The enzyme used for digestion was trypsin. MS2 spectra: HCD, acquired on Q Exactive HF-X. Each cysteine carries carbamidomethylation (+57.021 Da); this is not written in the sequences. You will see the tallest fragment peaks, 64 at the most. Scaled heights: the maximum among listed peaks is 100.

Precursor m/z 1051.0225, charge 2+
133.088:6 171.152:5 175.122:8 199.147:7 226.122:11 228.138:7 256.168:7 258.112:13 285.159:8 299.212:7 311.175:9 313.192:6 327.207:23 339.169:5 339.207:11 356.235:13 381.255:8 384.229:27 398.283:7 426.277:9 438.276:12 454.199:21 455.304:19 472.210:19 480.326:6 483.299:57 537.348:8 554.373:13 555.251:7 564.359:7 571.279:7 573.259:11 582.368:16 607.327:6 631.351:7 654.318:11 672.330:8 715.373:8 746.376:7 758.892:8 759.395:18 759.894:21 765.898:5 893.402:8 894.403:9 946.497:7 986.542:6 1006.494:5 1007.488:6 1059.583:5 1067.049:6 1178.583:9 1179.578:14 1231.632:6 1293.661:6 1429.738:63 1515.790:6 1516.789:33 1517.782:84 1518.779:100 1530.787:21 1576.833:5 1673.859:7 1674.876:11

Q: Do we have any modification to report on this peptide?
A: No, none to report.

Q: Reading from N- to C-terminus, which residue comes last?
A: R = arginine.

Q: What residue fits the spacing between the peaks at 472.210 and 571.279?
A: It works out to 99.069, which fits valine (V) (residue mass 99.068).

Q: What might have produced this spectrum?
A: EGAVDVTPTGDITVDVEEVR, probable, 90%

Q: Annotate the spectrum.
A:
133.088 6 unassigned
171.152 5 unassigned
175.122 8 y1
199.147 7 unassigned
226.122 11 unassigned
228.138 7 internal GAV
256.168 7 unassigned
258.112 13 b3
285.159 8 unassigned
299.212 7 unassigned
311.175 9 unassigned
313.192 6 unassigned
327.207 23 unassigned
339.169 5 b4-H2O
339.207 11 unassigned
356.235 13 unassigned
381.255 8 unassigned
384.229 27 unassigned
398.283 7 unassigned
426.277 9 unassigned
438.276 12 unassigned
454.199 21 b5-H2O
455.304 19 unassigned
472.210 19 b5
480.326 6 unassigned
483.299 57 unassigned
537.348 8 unassigned
554.373 13 unassigned
555.251 7 unassigned
564.359 7 unassigned
571.279 7 b6
573.259 11 unassigned
582.368 16 unassigned
607.327 6 unassigned
631.351 7 y5
654.318 11 b7-H2O
672.330 8 b7
715.373 8 y13++
746.376 7 y6
758.892 8 unassigned
759.395 18 unassigned
759.894 21 unassigned
765.898 5 y14++
893.402 8 unassigned
894.403 9 unassigned
946.497 7 y8
986.542 6 unassigned
1006.494 5 unassigned
1007.488 6 unassigned
1059.583 5 y9
1067.049 6 unassigned
1178.583 9 unassigned
1179.578 14 unassigned
1231.632 6 y11
1293.661 6 unassigned
1429.738 63 y13
1515.790 6 unassigned
1516.789 33 unassigned
1517.782 84 unassigned
1518.779 100 unassigned
1530.787 21 y14
1576.833 5 unassigned
1673.859 7 unassigned
1674.876 11 unassigned

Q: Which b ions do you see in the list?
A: b3, b5, b6 and b7.